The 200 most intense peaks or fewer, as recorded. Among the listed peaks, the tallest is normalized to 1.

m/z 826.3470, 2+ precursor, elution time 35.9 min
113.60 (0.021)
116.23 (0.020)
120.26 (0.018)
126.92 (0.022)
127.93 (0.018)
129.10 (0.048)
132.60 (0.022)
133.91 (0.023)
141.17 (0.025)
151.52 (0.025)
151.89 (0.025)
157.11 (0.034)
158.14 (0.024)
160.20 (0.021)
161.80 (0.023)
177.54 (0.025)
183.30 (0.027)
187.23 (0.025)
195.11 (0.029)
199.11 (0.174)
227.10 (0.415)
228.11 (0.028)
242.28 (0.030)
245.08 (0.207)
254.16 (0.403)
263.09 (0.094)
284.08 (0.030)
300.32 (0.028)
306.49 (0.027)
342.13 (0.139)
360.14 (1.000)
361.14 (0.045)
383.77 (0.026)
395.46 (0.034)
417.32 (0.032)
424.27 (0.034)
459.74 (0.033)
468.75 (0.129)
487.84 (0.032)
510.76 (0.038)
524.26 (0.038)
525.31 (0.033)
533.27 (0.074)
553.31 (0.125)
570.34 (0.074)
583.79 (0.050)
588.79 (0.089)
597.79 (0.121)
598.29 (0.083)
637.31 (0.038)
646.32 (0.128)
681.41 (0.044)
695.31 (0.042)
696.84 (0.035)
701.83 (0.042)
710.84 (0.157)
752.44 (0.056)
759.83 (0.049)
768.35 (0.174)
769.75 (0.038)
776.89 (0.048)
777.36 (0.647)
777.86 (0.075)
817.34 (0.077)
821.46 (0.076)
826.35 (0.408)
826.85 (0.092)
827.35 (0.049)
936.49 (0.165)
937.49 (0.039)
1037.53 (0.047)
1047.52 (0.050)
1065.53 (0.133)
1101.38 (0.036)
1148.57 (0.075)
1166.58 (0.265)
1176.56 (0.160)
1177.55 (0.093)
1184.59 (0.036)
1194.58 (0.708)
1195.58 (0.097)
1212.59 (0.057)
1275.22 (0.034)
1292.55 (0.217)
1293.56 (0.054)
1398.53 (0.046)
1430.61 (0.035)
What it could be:
1. RPGLEKAS[Phospho]DEEPED | 0.99
Elemental formula: C64H103N18O31P; Monoisotopic mass: 1650.6774 Da; Share of listed intensity explained: 74%; Cleavages seen: 8 of 13; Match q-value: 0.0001; Source protein: DIS3-like exonuclease 2 (Dis3l2, Q8CI75); Protein's organism: Mus musculus
Fragment ions: 199.11 is internal EP-28 | 227.10 is internal EP | 228.11 is internal EP isotope | 245.08 is y2-18 | 254.16 is b2 | 263.09 is y2 | 342.13 is y3-18 | 360.14 is y3 | 361.14 is y3 isotope | 424.27 is b4 | 468.75 is b9-98(2+) | 525.31 is a5 | 533.27 is b10-98(2+) | 553.31 is b5 | 597.79 is b11-98(2+) | 598.29 is b11-98(2+) isotope | 646.32 is b12-98(2+) | 681.41 is b6 | 695.31 is b12(2+) | 710.84 is b13-98(2+) | 752.44 is b7 | 759.83 is b13(2+) | 777.36 is precursor-98(2+) | 777.86 is precursor-98(2+) isotope | 817.34 is precursor-18(2+) | 821.46 is b8-98 | 826.35 is precursor(2+) | 826.85 is precursor(2+) isotope | 827.35 is precursor(2+) 2nd isotope | 936.49 is b9-98 | 937.49 is b9-98 isotope | 1065.53 is b10-98 | 1194.58 is b11-98 | 1195.58 is b11-98 isotope | 1292.55 is b11 | 1293.56 is b11 isotope | 1398.53 is y12

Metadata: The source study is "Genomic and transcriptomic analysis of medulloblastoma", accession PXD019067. The sample originates from Mus musculus. Sample details: material: cerebellar neural progenitor cells (primary culture); extract: phosphopeptides. For digestion, trypsin was used. Run on LTQ Orbitrap Elite.